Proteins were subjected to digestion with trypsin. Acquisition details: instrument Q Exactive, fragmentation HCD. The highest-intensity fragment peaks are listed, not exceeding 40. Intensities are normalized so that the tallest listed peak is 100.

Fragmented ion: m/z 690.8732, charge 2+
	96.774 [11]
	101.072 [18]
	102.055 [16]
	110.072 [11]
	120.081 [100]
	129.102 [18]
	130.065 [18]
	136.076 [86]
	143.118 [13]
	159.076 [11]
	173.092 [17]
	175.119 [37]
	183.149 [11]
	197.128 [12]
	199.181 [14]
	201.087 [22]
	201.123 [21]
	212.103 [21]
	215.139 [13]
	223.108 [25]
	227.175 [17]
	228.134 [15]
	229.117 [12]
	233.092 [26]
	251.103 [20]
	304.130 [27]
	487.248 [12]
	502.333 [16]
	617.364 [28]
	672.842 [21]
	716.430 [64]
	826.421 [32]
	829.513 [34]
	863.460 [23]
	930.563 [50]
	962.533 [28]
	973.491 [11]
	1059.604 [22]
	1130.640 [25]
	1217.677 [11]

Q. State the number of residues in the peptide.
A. Length: 12 residues.

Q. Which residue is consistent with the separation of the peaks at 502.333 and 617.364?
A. Between the peaks lies a gap of 115.031, matching aspartate (D), for which the residue mass is 115.027.

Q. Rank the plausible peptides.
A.
* YSAETIVDTILR | 99%

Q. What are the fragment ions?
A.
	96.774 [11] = ?
	101.072 [18] = ?
	102.055 [16] = immonium E
	110.072 [11] = ?
	120.081 [100] = ?
	129.102 [18] = ?
	130.065 [18] = ?
	136.076 [86] = immonium Y
	143.118 [13] = ?
	159.076 [11] = int. SA
	173.092 [17] = int. AE-CO
	175.119 [37] = y1
	183.149 [11] = ?
	197.128 [12] = int. TI-H2O
	199.181 [14] = int. IL-CO
	201.087 [22] = int. AE
	201.123 [21] = ?
	212.103 [21] = ?
	215.139 [13] = int. TI
	223.108 [25] = a2
	227.175 [17] = int. IL
	228.134 [15] = ?
	229.117 [12] = ?
	233.092 [26] = b2-H2O
	251.103 [20] = b2
	304.130 [27] = b3-H2O
	487.248 [12] = ?
	502.333 [16] = y4
	617.364 [28] = y5
	672.842 [21] = ?
	716.430 [64] = y6
	826.421 [32] = ?
	829.513 [34] = y7
	863.460 [23] = ?
	930.563 [50] = y8
	962.533 [28] = ?
	973.491 [11] = ?
	1059.604 [22] = y9
	1130.640 [25] = y10
	1217.677 [11] = y11